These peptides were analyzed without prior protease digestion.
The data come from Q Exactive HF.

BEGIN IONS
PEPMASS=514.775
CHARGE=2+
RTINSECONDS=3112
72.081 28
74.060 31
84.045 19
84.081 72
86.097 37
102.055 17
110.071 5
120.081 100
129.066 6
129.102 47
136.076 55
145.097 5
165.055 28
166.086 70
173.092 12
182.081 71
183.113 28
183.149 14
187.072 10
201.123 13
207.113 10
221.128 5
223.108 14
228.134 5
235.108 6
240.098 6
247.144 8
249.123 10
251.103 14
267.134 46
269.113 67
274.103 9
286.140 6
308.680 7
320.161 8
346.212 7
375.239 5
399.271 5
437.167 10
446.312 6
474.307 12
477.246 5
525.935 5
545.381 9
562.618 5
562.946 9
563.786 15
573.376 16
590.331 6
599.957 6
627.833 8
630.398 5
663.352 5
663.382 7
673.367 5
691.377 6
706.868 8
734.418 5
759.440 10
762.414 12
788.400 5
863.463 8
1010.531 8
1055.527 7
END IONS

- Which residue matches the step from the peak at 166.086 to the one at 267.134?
  A gap of 101.048 fits threonine (T), residue mass 101.048.

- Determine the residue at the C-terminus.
  F, phenylalanine.

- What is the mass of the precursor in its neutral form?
  The expression (m/z − 1.00728) × 2 evaluates to 1027.535 Da.

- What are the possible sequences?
  FSKNITATF [99%]

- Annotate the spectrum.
  74.060 is Imm-T; 84.081 is Imm-K-NH3; 86.097 is Imm-L/I; 120.081 is Imm-F; 166.086 is y1; 207.113 is a2; 235.108 is b2; 249.123 is y2-H2O; 267.134 is y2; 320.161 is y3-H2O; 477.246 is b4; 590.331 is b5; 663.382 is a6; 673.367 is b6-H2O; 691.377 is b6; 734.418 is a7; 762.414 is b7; 863.463 is b8
Probable second peptide in the scan: KVFVVGESY/2 at m/z 514.28, with 182.081 is y1; 269.113 is y2; 375.239 is b3; 474.307 is b4; 573.376 is b5; 630.398 is b6; 759.440 is b7